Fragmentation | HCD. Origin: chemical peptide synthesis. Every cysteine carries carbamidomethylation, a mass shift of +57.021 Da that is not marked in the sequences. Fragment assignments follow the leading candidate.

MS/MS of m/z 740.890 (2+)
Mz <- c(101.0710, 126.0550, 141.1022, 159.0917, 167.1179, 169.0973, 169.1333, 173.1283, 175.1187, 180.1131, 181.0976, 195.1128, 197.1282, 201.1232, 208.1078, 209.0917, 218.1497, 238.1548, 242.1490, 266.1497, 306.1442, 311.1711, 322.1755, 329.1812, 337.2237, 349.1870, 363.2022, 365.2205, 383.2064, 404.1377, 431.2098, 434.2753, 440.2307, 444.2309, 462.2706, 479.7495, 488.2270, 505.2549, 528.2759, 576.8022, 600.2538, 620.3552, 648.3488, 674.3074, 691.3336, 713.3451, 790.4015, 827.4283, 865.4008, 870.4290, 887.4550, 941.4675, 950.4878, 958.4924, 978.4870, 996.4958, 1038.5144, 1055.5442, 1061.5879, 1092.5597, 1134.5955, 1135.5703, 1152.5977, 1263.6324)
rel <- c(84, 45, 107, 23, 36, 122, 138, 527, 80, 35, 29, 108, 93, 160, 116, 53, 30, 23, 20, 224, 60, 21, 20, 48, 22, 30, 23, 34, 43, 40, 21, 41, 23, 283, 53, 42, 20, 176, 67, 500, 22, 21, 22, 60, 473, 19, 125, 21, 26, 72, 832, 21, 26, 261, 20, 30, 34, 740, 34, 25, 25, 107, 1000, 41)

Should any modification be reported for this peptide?
No.

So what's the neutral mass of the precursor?
1479.765 Da [(m/z − 1.00728) × 2].

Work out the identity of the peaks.
y1: 175.12
y4: 505.25
y5: 691.33
y6: 790.40
y7: 887.46
y7 2+: 444.23
y8: 958.49
y8 2+: 479.75
y9: 1055.54
y9 2+: 528.28
y10: 1152.60
y10 2+: 576.80
b2: 201.12
b3: 329.18
y3-NH3: 431.21
y4-NH3: 488.23
y5-NH3: 674.31
y7-NH3: 870.43
y8-NH3: 941.47
y9-NH3: 1038.51
y10-NH3: 1135.57
y11-NH3: 1263.63
b3-H2O: 311.17
a2: 173.13
int. PA-CO: 141.10
int. PP-CO: 167.12
int. PA: 169.10
int. PV-CO: 169.13
int. PP: 195.11
int. PV: 197.13
int. LQ: 242.15
int. PPA: 266.15
int. PPAP: 363.20
int. PAPV: 365.22
int. PVW: 383.21
int. WGC: 404.14
int. PVWG: 440.23
int. PPAPV: 462.27
int. PPAPVW: 648.35
int. PVWGCL: 713.35
Imm-Q: 101.07
Imm-W: 159.09

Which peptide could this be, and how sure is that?
- SLQPPAPVWGCLR	0.99

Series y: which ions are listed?
y1, y4, y5, y6, y7, y8, y9 and y10.

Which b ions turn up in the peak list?
b2 and b3.

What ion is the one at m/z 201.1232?
m/z 201.1232 is due to b2, that is, the first 2 residues (SL), charge 1+.